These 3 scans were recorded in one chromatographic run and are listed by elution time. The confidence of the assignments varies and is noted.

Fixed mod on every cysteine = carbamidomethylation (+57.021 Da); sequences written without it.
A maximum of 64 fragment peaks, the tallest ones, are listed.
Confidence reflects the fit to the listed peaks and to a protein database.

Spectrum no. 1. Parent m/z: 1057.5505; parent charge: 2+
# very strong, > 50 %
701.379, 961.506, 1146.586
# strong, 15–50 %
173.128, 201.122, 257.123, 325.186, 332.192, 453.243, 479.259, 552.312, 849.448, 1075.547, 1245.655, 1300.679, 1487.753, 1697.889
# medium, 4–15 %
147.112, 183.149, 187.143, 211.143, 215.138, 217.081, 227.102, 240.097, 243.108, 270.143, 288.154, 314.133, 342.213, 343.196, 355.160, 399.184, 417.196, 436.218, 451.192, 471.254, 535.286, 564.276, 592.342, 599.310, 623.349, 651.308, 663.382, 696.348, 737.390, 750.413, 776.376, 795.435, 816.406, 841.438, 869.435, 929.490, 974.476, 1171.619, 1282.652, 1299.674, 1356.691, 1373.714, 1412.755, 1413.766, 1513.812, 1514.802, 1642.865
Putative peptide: no reliable match
Measured neutral mass: 2113.086 Da

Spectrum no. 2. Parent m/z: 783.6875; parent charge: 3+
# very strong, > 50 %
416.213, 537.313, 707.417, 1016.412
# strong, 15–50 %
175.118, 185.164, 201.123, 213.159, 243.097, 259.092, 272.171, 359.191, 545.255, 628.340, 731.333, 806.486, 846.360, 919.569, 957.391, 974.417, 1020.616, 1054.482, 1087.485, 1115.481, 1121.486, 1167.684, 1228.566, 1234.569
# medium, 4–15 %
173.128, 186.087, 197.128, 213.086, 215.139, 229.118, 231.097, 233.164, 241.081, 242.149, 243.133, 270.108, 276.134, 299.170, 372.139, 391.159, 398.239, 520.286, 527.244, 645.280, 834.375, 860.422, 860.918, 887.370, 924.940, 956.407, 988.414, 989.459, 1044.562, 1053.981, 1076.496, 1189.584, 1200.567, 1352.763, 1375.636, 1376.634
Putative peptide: unknown
Measured neutral mass: 2348.041 Da
Several fragments fit a peptide of similar m/z: VLGQFTLVGIPPAPR (2+, m/z 782.96): y1 at 175.118 | b2 at 213.159 | y2 at 272.171 | b4 at 398.239 | y5 at 537.313 | y7 at 707.417 | y8 at 806.486 | y9 at 919.569 | y10 at 1020.616 | y11 at 1167.684 | y13 at 1352.763

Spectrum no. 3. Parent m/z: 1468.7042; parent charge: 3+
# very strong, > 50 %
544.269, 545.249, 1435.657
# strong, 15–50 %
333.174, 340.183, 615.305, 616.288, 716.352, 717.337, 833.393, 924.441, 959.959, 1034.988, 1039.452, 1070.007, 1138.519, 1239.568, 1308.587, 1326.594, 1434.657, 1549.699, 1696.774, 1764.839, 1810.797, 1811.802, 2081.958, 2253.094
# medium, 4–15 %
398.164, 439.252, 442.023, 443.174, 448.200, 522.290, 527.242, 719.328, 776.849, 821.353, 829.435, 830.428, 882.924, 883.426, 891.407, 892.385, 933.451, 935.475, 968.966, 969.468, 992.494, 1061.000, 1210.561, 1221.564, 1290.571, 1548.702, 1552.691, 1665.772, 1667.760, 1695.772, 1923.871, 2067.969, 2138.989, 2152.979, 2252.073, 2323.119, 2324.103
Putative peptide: none found
Measured neutral mass: 4403.091 Da

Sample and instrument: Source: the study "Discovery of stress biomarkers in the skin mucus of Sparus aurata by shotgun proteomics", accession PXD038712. The biological source of the sample is Sparus aurata. Sample details: material: skin mucus; treatment: hypoxia. The digest was prepared with trypsin. The experiment used Q Exactive as its mass spectrometer.